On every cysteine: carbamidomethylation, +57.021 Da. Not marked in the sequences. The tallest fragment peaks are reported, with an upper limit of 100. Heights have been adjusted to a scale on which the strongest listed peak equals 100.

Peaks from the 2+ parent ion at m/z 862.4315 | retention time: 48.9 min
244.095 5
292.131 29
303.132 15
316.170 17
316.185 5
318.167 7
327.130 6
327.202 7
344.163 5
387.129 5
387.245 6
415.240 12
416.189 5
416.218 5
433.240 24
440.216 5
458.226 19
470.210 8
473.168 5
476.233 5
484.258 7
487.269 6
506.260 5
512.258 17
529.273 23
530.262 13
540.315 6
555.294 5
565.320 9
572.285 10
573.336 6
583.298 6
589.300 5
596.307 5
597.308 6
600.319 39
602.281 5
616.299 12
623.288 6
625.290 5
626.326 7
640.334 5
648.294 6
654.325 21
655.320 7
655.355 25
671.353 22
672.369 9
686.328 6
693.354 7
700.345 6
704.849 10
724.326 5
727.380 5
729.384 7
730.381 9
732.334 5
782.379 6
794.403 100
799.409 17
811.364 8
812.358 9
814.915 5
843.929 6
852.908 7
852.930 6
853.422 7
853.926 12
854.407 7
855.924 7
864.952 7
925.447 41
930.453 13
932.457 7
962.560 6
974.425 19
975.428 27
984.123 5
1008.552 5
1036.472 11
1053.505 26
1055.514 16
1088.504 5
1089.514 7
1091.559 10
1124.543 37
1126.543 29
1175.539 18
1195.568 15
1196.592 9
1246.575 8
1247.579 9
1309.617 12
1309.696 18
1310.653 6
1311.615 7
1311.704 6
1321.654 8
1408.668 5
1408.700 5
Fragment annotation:
m/z 433.24: y4
m/z 596.31: y5
m/z 794.40: y7
m/z 925.45: y8
m/z 1053.51: y9
m/z 1124.54: y10
m/z 1195.57: y11
m/z 1309.62: y12
m/z 655.32: y12^2+
m/z 1408.70: y13
m/z 704.85: y13^2+
m/z 316.17: b3
m/z 415.24: b4
m/z 529.27: b5
m/z 600.32: b6
m/z 671.35: b7
m/z 799.41: b8
m/z 930.45: b9
m/z 416.22: y4-17
m/z 1036.47: y9-17
m/z 512.26: b5-17
m/z 583.30: b6-17
m/z 654.33: b7-17
m/z 782.38: b8-17
m/z 387.25: a4
m/z 853.42: precursor-18^2+
m/z 853.93: precursor-17^2+
m/z 327.20: int IVN
First choice: AMIVNAAQMPTYSQAK
ID confidence: very high, 99%
Formula: C74H122N20O23S2 | Error: +3.0 ppm | Matched intensity: 46% | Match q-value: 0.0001

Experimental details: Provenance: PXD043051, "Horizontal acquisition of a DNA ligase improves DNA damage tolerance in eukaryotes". The sample was taken from Adineta vaga. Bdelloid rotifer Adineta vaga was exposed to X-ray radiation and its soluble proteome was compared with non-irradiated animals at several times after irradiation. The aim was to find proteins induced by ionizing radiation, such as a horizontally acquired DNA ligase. Sample details: material: whole animal soluble protein extract. Enzyme used for proteolysis: trypsin. Run on timsTOF Pro.